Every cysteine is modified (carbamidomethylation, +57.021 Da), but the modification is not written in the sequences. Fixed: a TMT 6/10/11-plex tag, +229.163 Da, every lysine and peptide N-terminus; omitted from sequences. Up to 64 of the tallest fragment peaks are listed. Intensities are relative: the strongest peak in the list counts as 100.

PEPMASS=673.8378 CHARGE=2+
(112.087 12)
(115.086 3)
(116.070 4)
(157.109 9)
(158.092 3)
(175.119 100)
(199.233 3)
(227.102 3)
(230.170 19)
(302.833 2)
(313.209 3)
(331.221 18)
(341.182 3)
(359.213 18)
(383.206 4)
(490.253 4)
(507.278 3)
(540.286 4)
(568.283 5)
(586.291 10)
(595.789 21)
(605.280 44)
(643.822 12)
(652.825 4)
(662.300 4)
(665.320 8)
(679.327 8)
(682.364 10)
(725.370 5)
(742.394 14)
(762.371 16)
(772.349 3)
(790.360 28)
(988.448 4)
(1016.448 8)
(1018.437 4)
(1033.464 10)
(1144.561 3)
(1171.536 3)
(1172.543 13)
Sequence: EMDGQPERR
Confidence in the match: almost certain, 99%
Molecular formula: C51[13C]4H92N17[15N]O19S | Matched intensity: 69% | Cleavages seen: 7 of 8 | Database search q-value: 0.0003 | Observed mass: 1345.661 Da | Order taken from the database: P6-E7
Assignments:
175.119,y1
331.221,y2
742.394,y6
359.213,b1
490.253,b2
605.280,b3
662.300,b4
790.360,b5
1016.448,b7
157.109,y1-H2O
158.092,y1-NH3
313.209,y2-H2O
540.286,y4-NH3
725.370,y6-NH3
772.349,b5-H2O
665.320,precursor-NH3 2+
227.102,internal PE
383.206,internal PER
112.087,imm R-NH3
230.170,tag ion

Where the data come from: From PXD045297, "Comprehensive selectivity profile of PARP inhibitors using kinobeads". Organism: Homo sapiens. Sample details: material: lysate mix of HEK293, K-562, HepG2 cells and placenta; method: kinobeads pull-down, TMT labelled. Peptides were produced with trypsin as the protease.